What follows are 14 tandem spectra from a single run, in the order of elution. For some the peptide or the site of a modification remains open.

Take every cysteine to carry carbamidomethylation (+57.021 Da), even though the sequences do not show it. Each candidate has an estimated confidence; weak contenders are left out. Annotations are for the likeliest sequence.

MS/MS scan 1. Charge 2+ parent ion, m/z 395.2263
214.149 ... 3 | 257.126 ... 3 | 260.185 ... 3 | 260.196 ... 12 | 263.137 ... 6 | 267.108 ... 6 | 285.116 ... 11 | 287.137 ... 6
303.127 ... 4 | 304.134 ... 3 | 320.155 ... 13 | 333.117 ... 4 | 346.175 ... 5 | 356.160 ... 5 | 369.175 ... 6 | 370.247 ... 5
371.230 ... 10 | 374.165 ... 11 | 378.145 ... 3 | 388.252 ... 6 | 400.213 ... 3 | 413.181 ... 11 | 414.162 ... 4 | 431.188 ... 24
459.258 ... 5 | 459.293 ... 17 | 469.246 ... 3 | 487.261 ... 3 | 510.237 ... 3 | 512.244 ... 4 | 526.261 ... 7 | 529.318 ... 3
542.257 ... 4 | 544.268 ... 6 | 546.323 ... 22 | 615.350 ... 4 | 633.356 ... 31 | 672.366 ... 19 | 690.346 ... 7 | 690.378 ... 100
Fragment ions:
y2: 260.196
SAQ internal: 287.137
GSSA internal: 303.127
y3-H2O: 370.247
y3-NH3: 371.230
SSAQ internal: 374.165
y3: 388.252
y4: 459.293
b6-H2O: 512.244
y5: 546.323
y6-H2O: 615.350
y6: 633.356
y7-H2O: 672.366
y7: 690.378
ID: VGSSAQIK
Confidence in the match: very high, 98%
Intensity explained: 62% | Precursor neutral mass: 788.438 Da

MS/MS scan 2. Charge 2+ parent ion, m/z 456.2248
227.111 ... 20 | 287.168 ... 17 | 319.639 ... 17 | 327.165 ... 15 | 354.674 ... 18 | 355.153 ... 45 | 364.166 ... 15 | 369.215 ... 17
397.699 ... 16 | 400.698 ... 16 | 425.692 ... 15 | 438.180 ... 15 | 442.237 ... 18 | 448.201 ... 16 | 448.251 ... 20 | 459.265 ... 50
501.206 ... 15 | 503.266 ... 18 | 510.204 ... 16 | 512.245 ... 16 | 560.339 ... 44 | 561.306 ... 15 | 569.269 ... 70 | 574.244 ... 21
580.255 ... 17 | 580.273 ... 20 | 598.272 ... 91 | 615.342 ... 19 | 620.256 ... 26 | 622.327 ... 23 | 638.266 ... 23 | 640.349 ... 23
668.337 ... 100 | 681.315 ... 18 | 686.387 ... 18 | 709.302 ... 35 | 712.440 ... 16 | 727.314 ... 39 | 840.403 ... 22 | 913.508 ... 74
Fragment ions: no ion series assigned
ID: none found
Precursor neutral mass: 910.435 Da

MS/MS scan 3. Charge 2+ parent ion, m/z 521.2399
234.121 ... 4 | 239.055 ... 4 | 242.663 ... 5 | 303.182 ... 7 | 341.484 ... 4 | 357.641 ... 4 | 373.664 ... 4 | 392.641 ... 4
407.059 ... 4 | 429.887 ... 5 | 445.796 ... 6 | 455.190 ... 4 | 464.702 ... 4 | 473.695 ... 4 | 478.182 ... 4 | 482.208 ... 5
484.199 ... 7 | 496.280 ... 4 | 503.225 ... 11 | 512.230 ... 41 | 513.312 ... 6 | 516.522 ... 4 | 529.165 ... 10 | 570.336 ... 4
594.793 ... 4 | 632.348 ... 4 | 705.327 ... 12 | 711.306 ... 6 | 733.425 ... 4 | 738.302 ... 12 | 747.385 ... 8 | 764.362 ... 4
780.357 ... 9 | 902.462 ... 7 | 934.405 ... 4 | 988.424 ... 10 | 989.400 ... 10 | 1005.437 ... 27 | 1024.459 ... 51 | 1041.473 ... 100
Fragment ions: no ion series assigned
ID: no peptide assigned
Precursor neutral mass: 1040.465 Da

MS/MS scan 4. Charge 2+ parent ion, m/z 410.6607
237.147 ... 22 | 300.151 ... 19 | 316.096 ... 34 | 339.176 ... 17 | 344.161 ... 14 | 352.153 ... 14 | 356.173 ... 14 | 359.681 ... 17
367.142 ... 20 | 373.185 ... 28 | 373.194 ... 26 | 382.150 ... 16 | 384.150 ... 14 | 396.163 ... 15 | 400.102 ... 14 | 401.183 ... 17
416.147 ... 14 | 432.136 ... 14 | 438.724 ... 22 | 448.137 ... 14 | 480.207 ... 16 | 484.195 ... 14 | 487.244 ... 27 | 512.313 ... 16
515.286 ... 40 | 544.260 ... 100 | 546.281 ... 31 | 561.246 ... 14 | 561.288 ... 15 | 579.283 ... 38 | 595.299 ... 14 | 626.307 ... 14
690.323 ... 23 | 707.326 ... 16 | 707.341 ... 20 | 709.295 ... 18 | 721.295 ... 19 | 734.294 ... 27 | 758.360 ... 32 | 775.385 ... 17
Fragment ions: no ion series assigned
ID: no reliable match
Precursor neutral mass: 819.307 Da

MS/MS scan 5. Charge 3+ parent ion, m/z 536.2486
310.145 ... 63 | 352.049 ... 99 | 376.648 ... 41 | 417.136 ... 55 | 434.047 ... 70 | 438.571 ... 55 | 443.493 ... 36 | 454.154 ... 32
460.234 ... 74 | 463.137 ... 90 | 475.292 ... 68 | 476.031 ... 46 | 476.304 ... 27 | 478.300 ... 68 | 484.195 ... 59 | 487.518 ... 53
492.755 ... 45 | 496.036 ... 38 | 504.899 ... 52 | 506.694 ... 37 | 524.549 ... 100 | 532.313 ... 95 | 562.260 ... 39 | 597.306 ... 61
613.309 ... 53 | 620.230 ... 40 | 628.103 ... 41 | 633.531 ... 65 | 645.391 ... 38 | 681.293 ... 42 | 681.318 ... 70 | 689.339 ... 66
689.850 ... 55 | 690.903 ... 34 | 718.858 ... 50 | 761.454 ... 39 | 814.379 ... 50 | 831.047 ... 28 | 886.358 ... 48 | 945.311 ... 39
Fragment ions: no ion series assigned
ID: none found
Precursor neutral mass: 1605.724 Da

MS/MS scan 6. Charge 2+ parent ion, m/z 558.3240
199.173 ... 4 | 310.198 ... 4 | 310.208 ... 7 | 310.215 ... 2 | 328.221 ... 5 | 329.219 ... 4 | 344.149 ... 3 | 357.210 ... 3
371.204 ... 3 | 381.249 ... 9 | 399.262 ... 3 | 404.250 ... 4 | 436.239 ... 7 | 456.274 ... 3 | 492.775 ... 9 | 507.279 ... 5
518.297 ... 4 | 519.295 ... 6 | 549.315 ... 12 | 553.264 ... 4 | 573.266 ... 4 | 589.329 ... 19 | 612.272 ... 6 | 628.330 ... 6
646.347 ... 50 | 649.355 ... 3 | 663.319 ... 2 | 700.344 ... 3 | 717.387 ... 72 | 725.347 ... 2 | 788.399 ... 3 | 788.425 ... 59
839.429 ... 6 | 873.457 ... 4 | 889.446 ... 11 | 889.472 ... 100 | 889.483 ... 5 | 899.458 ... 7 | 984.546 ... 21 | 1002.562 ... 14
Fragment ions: no ion series assigned
ID: no confident match
Precursor neutral mass: 1114.633 Da

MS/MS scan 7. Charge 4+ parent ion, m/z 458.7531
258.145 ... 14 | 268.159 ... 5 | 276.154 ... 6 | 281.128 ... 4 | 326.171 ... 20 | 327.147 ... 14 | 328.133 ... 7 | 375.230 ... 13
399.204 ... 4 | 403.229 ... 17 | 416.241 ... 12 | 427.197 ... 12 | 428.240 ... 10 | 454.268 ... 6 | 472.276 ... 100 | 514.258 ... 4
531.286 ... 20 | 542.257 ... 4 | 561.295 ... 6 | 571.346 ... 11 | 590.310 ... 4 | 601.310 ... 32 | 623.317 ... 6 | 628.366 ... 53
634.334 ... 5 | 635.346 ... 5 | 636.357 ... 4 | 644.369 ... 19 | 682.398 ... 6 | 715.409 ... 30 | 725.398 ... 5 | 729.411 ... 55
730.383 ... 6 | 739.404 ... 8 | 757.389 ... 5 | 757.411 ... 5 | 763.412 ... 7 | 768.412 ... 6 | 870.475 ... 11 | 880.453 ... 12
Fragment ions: no ion series assigned
ID: unidentified
Precursor neutral mass: 1830.983 Da

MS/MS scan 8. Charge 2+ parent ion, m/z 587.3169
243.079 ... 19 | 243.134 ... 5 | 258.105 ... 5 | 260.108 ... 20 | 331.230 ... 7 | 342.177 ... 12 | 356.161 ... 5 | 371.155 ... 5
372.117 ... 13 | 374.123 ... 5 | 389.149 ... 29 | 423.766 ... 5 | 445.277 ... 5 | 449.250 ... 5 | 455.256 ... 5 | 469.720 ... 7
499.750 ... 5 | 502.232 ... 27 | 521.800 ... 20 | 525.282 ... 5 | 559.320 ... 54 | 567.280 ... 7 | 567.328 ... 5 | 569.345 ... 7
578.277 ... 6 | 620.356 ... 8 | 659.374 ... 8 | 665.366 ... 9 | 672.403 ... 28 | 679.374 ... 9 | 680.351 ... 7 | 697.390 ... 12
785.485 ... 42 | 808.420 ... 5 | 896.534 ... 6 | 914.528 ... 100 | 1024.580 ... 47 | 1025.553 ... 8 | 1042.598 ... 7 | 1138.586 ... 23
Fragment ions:
b2-H2O: 243.079
MAG internal: 260.108
b4: 389.149
b5: 502.232
y5: 672.403
y6: 785.485
y8-NH3: 896.534
ID: EMAGLARRNR
Confidence in the match: very low, 30%
Other candidates: something unlisted - moderate, 70%
Precursor neutral mass: 1172.619 Da

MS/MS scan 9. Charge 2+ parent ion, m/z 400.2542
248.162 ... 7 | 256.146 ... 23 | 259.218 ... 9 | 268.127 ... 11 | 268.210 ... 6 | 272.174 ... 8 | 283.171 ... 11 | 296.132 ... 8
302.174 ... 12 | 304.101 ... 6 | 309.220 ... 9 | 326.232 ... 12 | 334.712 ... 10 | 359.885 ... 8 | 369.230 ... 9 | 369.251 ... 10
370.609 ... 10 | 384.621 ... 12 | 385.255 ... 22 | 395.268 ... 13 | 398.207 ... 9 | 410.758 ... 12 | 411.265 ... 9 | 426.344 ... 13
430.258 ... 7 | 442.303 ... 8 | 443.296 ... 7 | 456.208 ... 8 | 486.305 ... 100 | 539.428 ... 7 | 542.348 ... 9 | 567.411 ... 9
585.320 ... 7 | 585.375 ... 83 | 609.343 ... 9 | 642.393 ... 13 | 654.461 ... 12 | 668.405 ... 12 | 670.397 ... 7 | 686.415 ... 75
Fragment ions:
y2: 272.174
TVT internal: 302.174
y6-H2O++: 334.712
y3: 385.255
VTLP internal: 411.265
y4: 486.305
y5: 585.375
y6-H2O: 668.405
y6: 686.415
ID: LTVTLPR
Confidence in the match: high, 95%
Intensity explained: 53% | Precursor neutral mass: 798.494 Da

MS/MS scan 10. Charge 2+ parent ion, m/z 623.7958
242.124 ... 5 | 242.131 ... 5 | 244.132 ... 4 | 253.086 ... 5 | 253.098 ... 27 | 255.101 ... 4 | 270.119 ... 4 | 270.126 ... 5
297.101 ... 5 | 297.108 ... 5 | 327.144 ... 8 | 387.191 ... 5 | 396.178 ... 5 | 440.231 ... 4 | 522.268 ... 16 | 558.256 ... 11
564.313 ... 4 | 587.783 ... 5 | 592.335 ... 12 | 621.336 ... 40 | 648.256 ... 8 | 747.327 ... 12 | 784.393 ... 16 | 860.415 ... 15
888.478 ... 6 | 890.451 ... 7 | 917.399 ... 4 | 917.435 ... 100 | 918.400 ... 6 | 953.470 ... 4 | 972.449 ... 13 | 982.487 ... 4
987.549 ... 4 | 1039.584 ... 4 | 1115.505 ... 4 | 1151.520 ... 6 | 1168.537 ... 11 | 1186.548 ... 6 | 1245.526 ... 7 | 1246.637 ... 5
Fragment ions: no ion series assigned
ID: unassigned
Precursor neutral mass: 1245.577 Da

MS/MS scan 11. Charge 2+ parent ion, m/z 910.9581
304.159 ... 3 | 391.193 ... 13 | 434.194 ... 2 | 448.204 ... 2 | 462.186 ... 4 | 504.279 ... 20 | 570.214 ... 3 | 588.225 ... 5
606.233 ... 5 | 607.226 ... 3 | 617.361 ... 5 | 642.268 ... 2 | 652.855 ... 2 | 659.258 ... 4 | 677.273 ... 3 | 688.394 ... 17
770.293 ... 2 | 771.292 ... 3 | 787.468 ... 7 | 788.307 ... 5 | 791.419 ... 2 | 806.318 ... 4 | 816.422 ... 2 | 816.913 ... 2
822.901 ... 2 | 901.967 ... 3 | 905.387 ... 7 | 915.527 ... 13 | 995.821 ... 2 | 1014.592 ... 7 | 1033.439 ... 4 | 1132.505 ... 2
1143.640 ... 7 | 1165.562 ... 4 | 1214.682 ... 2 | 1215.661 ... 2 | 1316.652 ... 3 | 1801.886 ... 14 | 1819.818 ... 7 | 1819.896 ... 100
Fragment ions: no ion series assigned
ID: no reliable match
Precursor neutral mass: 1819.902 Da
Several fragments fit a peptide of similar m/z: STGDTGSAEVQVAILSER/2 at m/z 910.46, with y2 304.159, y3 391.193, b5 462.186, y4 504.279, b7 606.233, y5 617.361, b8 677.273, y6 688.394, y7 787.468, b9 806.318, b10 905.387, y8 915.527, y9 1014.592, b11 1033.439, b12 1132.505, y10 1143.640

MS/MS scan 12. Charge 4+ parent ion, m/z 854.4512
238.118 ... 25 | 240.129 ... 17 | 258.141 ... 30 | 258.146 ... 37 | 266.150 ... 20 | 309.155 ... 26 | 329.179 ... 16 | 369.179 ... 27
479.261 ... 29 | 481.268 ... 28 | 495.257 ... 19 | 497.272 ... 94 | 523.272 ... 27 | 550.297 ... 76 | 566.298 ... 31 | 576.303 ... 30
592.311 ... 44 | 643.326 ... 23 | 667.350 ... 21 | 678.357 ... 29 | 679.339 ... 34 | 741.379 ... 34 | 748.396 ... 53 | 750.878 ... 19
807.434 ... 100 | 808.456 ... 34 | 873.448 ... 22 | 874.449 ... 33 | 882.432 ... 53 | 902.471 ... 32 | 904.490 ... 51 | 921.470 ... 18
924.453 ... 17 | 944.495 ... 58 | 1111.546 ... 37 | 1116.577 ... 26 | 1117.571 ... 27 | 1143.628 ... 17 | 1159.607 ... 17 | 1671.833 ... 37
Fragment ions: no ion series assigned
ID: no peptide assigned
Precursor neutral mass: 3413.776 Da

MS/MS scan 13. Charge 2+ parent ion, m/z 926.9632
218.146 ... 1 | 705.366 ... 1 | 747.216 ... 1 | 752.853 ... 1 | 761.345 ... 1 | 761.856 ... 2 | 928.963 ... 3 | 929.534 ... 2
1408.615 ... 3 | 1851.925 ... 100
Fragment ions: no ion series assigned
ID: not identified
Precursor neutral mass: 1851.912 Da

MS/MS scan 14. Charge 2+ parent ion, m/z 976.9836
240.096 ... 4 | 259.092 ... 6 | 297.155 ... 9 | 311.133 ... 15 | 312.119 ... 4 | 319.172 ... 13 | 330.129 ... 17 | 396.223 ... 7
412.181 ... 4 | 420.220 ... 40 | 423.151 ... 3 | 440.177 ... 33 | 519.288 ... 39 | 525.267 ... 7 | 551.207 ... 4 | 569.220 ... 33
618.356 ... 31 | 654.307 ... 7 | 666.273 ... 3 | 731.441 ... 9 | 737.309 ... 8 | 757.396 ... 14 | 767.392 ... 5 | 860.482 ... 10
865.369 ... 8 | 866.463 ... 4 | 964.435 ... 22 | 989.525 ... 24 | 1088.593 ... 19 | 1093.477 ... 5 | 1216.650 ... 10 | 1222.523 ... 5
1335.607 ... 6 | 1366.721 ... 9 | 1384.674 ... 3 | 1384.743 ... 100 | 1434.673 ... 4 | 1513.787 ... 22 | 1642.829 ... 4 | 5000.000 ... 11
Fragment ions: no ion series assigned
ID: no reliable match
Precursor neutral mass: 1951.953 Da

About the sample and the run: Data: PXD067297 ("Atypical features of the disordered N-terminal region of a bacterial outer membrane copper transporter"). The analysed material came from Caulobacter vibrioides NA1000. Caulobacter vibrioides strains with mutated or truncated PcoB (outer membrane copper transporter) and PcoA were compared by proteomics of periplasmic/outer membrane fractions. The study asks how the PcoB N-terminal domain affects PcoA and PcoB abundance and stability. Conditions of this sample: strain: NA1000; medium: PYE. Proteins were cut into peptides with trypsin. What were the spectra measured on? timsTOF Pro.